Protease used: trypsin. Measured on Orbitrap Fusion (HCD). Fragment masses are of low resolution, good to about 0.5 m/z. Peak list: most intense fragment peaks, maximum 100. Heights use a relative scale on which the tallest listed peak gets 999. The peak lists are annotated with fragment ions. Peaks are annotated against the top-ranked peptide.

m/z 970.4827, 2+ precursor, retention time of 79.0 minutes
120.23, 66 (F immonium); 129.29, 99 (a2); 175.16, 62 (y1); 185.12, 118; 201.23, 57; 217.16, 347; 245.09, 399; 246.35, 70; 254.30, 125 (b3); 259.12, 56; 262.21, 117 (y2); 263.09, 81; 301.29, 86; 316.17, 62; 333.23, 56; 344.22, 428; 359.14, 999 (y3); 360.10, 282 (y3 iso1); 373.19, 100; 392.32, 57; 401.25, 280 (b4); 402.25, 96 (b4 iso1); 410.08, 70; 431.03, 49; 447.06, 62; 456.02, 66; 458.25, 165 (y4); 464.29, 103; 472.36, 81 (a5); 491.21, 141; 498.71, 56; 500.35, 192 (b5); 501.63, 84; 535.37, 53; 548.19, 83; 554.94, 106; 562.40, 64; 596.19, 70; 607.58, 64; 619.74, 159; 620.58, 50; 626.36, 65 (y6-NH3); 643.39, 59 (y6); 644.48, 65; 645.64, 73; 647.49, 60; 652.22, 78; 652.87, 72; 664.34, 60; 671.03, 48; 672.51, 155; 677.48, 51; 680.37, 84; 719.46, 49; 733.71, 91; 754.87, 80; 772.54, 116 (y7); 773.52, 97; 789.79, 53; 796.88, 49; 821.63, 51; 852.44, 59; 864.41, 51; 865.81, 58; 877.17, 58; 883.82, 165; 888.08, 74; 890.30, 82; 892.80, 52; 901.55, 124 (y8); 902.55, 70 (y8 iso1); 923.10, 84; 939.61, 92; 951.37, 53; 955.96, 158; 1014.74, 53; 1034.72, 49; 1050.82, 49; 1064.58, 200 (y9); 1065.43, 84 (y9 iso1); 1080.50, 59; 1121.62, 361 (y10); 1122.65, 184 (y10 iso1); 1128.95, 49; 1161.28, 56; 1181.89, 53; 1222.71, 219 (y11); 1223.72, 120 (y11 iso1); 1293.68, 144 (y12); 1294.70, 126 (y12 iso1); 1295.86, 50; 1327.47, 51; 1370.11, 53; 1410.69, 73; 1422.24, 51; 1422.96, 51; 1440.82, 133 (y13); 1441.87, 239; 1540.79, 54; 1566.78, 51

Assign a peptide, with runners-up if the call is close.
1) GVPFVFATGYEENAVPSR: 99%

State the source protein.
Response regulator (BK022_14300, A0A1S1P890), residues 82 to 99.

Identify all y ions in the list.
y1, y2, y3, y4, y6, y7, y8, y9, y10, y11, y12 and y13.

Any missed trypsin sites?
No.

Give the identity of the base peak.
m/z 359.14 corresponds to y3, i.e. the last 3 residues (PSR), charge 1+.